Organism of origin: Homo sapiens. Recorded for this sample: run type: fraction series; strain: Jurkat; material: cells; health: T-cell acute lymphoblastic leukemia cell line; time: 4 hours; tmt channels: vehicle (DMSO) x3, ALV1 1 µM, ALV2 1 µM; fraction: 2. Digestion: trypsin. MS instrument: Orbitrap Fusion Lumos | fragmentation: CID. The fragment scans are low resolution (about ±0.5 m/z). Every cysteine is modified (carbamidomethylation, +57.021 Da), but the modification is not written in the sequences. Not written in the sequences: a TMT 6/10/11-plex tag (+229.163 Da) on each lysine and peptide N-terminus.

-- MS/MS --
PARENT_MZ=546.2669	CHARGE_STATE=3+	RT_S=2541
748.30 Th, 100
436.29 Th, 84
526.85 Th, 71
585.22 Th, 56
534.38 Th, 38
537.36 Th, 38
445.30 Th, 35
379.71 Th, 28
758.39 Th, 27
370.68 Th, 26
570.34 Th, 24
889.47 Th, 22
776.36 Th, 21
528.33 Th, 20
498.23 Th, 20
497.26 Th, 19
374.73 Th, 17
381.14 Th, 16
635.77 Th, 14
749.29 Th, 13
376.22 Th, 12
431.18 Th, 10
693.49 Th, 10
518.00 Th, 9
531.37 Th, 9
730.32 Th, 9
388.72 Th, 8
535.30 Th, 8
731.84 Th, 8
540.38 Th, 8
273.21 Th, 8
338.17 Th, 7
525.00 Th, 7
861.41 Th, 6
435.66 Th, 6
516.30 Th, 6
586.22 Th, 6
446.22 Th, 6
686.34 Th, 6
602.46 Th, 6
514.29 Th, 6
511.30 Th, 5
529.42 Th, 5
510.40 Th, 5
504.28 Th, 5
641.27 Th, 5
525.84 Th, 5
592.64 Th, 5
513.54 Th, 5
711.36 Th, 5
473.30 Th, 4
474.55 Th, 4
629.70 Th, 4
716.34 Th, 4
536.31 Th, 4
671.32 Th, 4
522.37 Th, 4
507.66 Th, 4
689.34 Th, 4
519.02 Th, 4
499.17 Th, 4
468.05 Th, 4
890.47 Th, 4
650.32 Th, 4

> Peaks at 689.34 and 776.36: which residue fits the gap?
Gap 87.02: serine (S), residue mass 87.03.

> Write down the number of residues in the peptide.
A total of 12 residues.

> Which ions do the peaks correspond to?
  338.17 y2+
  498.23 y3+
  585.22 y4+
  748.30 y5+
  374.73 y5++
  861.41 y6+
  431.18 y6++
  473.30 b3+
  602.46 b4+
  689.34 b5+
  776.36 b6+
  388.72 b6++
  889.47 b7+
  526.85 b8++
  570.34 b9++
  650.32 b10++
  731.84 b11++
  730.32 y5-H2O+
  671.32 b5-H2O+
  758.39 b6-H2O+
  379.71 b6-H2O++
  436.29 b7-H2O++
  445.30 a3+ or b7++
  518.00 b8-H2O++ or y8++
  499.17 y3+ M+1
  586.22 y4+ M+1
  749.29 y5+ M+1
  890.47 b7+ M+1

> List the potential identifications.
TAAESSLYSCYR, 0.99

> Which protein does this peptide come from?
Ganglioside-induced differentiation-associated protein 2 (GDAP2, Q9NXN4), residues 139 to 150.

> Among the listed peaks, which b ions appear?
b3, b4, b5, b6, b7, b8, b9, b10 and b11.